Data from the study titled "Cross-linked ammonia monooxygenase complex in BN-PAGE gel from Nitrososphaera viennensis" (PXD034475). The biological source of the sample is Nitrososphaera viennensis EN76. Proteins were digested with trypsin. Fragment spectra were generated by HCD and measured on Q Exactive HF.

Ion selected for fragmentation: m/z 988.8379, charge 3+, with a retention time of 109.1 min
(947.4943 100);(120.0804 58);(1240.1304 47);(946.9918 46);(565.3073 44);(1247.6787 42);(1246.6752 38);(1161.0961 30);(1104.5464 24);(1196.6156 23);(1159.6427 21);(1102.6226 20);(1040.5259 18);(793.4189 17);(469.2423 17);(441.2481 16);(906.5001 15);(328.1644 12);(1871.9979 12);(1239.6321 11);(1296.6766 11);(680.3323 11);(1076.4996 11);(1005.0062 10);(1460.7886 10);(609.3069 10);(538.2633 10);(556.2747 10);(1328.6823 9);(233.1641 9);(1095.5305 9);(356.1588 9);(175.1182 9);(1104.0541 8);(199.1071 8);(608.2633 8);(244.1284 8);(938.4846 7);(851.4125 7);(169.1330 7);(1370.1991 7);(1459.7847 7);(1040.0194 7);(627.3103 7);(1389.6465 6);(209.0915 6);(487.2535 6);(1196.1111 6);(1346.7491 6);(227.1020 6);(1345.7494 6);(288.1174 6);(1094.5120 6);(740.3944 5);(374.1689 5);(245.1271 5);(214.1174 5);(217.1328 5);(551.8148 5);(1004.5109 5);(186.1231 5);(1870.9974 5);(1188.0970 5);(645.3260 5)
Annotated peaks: {"175.1182": "y(1)", "565.3073": "y(5)", "680.3323": "y(6)", "793.4189": "y(7)", "906.5001": "y(8)", "1102.6226": "y(10)", "551.8148": "y(10)(2+)", "1159.6427": "y(11)", "1246.6752": "y(12)", "1345.7494": "y(13)", "1459.7847": "y(14)", "1870.9974": "y(19)", "1004.5109": "y(20)(2+)", "1040.0194": "y(21)(2+)", "1104.0541": "y(22)(2+)", "1196.1111": "y(24)(2+)", "1239.6321": "y(25)(2+)", "227.1020": "b(2)", "374.1689": "b(3)", "487.2535": "b(4)", "645.3260": "b(6)", "1094.5120": "b(10)", "1095.5305": "y(22)-NH3(2+)", "209.0915": "b(2)-H2O", "356.1588": "b(3)-H2O", "469.2423": "b(4)-H2O", "556.2747": "b(5)-H2O", "627.3103": "b(6)-H2O", "740.3944": "b(7)-H2O", "1076.4996": "b(10)-H2O", "199.1071": "a(2)", "186.1231": "int(VN-CO)", "214.1174": "int(VN)", "217.1328": "int(PF-CO)", "244.1284": "int(VSG)", "245.1271": "int(PF)", "120.0804": "F immonium", "1005.0062": "y(20)(2+) iso1", "1247.6787": "y(12) iso1", "1346.7491": "y(13) iso1", "1460.7886": "y(14) iso1"}
Rank 1: EPFLSALQADPGGTVNVSGPVLLDGGLYR with a sodium ion in place of a proton (+21.982 Da); the site is not settled (90%)
From protein: Peptidase (NVIE_000010, A0A060HLW8); Location: 132-160